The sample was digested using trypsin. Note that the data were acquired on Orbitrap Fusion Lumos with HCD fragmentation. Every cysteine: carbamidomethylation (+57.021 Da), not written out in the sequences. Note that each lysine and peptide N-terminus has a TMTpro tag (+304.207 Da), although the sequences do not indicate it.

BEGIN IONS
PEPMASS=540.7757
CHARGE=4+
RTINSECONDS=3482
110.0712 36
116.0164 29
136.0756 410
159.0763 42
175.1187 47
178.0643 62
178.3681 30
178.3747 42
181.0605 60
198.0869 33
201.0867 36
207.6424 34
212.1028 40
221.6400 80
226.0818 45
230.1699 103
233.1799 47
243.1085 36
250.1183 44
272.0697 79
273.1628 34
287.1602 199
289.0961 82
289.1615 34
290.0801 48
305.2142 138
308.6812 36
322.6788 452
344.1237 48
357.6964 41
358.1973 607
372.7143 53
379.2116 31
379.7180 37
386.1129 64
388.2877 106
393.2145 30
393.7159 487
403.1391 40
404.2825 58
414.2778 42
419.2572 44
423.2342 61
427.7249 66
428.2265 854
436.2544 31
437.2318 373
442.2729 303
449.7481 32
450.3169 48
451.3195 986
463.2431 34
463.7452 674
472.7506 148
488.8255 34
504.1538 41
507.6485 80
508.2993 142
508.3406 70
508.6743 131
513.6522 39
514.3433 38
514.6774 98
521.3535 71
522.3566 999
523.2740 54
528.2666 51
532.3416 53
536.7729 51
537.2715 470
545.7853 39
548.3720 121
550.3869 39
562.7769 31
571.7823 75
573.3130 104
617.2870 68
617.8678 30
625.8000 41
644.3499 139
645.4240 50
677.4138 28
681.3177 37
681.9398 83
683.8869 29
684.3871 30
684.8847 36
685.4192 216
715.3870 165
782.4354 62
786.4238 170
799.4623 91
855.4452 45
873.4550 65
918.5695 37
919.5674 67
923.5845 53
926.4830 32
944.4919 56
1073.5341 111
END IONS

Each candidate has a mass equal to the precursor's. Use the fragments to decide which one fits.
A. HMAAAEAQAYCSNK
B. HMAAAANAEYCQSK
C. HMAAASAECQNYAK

The answer is C, HMAAASAECQNYAK. Looking at matched b and y ions, we get 11 for A, 11 for B and 22 for C.

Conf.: confident
Fragment assignments: {"451.3195": "y1", "522.3566": "y2", "685.4192": "y3", "799.4623": "y4", "442.2729": "b1", "221.6400": "b1^2", "573.3130": "b2", "287.1602": "b2^2", "644.3499": "b3", "322.6788": "b3^2", "715.3870": "b4", "358.1973": "b4^2", "786.4238": "b5", "393.7159": "b5^2", "873.4550": "b6", "437.2318": "b6^2", "944.4919": "b7", "472.7506": "b7^2", "1073.5341": "b8", "537.2715": "b8^2", "617.2870": "b9^2", "681.3177": "b10^2", "782.4354": "y4-17", "855.4452": "b6-18", "428.2265": "b6-18^2", "926.4830": "b7-18", "463.7452": "b7-18^2", "528.2666": "b8-18^2", "414.2778": "a1", "159.0763": "internal AS", "201.0867": "internal AE", "243.1085": "internal QN", "272.0697": "internal EC-18", "289.0961": "internal CQ", "290.0801": "internal EC", "403.1391": "internal CQN", "110.0712": "Imm-H", "136.0756": "Imm-Y", "305.2142": "intact tag"}